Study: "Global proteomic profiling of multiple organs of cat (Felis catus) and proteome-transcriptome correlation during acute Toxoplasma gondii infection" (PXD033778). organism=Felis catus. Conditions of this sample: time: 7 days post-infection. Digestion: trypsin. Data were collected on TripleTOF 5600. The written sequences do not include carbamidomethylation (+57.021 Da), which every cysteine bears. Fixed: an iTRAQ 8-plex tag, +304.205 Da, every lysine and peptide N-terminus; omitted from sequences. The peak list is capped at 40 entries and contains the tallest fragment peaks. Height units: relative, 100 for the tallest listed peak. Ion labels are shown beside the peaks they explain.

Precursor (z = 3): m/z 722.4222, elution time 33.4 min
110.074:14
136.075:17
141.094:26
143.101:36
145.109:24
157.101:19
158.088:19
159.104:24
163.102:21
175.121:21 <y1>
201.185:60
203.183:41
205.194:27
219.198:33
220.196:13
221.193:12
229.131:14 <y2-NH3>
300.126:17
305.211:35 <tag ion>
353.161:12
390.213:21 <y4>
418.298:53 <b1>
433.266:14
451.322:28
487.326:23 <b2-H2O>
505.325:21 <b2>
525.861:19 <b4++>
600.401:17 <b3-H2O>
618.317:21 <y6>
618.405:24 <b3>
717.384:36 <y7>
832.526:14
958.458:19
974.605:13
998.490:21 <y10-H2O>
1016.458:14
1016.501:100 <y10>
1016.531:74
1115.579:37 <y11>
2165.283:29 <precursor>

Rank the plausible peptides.
LSLKVPSDVVEGSAR, confident, 99%

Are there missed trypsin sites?
Cleavage was missed after K4, for a total of 1.